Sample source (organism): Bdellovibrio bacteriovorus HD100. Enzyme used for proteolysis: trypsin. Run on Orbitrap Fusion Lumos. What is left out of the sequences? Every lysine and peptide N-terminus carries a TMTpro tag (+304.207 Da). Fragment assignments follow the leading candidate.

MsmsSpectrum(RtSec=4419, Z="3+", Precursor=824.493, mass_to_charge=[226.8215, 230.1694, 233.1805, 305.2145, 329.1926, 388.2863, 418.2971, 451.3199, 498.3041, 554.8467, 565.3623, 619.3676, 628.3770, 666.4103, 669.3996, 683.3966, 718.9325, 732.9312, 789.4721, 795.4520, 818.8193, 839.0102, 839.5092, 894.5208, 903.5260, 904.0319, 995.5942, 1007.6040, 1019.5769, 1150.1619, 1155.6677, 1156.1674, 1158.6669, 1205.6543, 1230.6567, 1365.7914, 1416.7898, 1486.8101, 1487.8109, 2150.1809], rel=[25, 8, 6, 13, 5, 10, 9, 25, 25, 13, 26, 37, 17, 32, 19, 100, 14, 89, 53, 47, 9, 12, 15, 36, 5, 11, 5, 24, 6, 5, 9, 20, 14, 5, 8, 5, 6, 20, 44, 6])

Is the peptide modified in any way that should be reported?
None.

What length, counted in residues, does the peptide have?
13 amino acid residues.

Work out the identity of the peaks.
451.32,y1 +K
565.36,y2 +N
666.41,y3 +T
795.45,y4 +E
894.52,y5 +V
1007.60,y6 +L
995.59,b3 +KEE
498.30,b3++
554.85,b4++ +I
619.37,b5++ +E
1365.79,b6 +Q
683.40,b6++
732.93,b7++ +V
789.47,b8++ +L
839.01,b9++ +V
903.53,b10++ +E
818.82,p-NH3+++
305.21,intact tag
839.51,b9++ isotope

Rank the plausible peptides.
KEEIEQVLVETNK [very high, 99%]

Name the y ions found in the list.
y1, y2, y3, y4, y5 and y6.

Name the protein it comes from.
Uncharacterized protein (Bd2795, Q6MJI2), residues 205 to 217.

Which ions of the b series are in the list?
b3, b4, b5, b6, b7, b8, b9 and b10.

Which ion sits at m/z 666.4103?
The identity of the m/z 666.4103 peak is y3: the last 3 residues (TNK), charge 1+.